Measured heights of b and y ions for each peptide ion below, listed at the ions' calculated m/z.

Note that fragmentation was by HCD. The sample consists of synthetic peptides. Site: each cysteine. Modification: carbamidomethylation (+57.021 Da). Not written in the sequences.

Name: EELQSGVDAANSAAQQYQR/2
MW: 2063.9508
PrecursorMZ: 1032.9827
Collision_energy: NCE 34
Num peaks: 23
175.1190 46 y1
259.0925 57 b2
303.1775 17 y2
372.1765 10 b3
466.2408 27 y3
500.2351 4 b4
587.2672 5 b5
594.2994 29 y4
644.2886 4 b6
722.3580 24 y5
793.3951 39 y6
847.3981 5 y16^2+
858.3840 4 b8
864.4323 31 y7
951.4643 39 y8
1065.5072 58 y9
1136.5443 65 y10
1207.5814 66 y11
1322.6084 100 y12
1421.6768 20 y13
1478.6982 47 y14
1565.7302 58 y15
1693.7888 4 y16

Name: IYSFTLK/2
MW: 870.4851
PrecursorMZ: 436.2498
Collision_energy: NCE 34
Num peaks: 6
147.1128 44 y1
260.1969 50 y2
361.2445 38 y3
508.3130 15 y4
595.3450 100 y5
758.4083 55 y6

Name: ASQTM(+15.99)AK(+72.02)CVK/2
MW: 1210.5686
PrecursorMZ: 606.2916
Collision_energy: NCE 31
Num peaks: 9
147.1128 100 y1
159.0764 68 b2
246.1812 41 y2
287.1350 14 b3
388.1827 16 b4
412.7039 3 y6^2+
483.7046 2 b8^2+
806.3713 4 b7
925.4482 6 y7

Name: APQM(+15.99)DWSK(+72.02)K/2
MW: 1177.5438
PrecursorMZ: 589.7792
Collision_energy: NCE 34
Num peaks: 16
147.1128 28 y1
169.0972 19 b2
297.1557 6 b3
347.2289 26 y2
434.2609 35 y3
444.1911 3 b4
505.7342 6 y7^2+
554.2606 100 y8^2+
559.2181 4 b5
620.3402 33 y4
735.3672 35 y5
745.2974 2 b6
832.3294 2 b7
882.4026 34 y6
1010.4612 24 y7
1107.5139 5 y8

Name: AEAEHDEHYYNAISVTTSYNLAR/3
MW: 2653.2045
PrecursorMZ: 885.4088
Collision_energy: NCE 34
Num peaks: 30
175.1190 32 y1
201.0870 17 b2
246.1561 4 y2
272.1241 8 b3
327.1299 3 b6^2+
460.1807 23 b8^2+
473.2831 5 y4
538.2256 6 b5
541.7123 25 b9^2+
623.2440 17 b10^2+
636.3464 11 y5
653.2526 9 b6
680.2654 67 b11^2+
715.7840 63 b12^2+
723.3784 20 y6
782.2952 11 b7
824.4261 33 y7
919.3541 31 b8
925.4738 63 y8
1024.5422 26 y9
1082.4174 14 b9
1111.5742 100 y10
1224.6583 20 y11
1227.5697 5 y21^2+
1245.4807 6 b10
1295.6954 8 y12
1359.5237 5 b11
1409.7383 10 y13
1430.5608 7 b12
1572.8016 3 y14

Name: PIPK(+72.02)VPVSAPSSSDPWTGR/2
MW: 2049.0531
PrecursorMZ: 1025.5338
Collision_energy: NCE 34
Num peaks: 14
175.1190 10 y1
211.1441 5 b2
232.1404 2 y2
508.3130 11 b4
607.3813 7 b5
616.3202 75 y5
722.3468 3 y14^2+
920.4654 3 y17^2+
1089.4960 25 y10
1160.5331 10 y11
1247.5651 12 y12
1346.6335 4 y13
1443.6863 100 y14
1542.7546 11 y15

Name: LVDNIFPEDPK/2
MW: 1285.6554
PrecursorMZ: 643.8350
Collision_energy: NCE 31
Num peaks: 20
147.1128 30 y1
213.1598 36 b2
244.1656 100 y2
328.1867 19 b3
359.1925 18 y3
366.6818 2 y6^2+
442.2296 14 b4
480.2453 1 y8^2+
555.3137 11 b5
585.2878 81 y5
587.2930 2 y10^2+
702.3821 2 b6
732.3563 69 y6
799.4349 2 b7
845.4404 8 y7
928.4775 2 b8
959.4833 13 y8
1043.5044 1 b9
1074.5103 22 y9
1173.5786 6 y10

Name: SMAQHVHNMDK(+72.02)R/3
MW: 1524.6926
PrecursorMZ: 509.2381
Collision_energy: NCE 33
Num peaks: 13
175.1190 24 y1
219.0798 24 b2
375.2350 100 y2
436.7058 13 y6^2+
490.2620 10 y3
554.7695 46 y8^2+
621.3025 13 y4
654.3173 60 y10^2+
719.8375 6 y11^2+
735.3454 29 y5
872.4043 82 y6
971.4727 33 y7
1108.5316 15 y8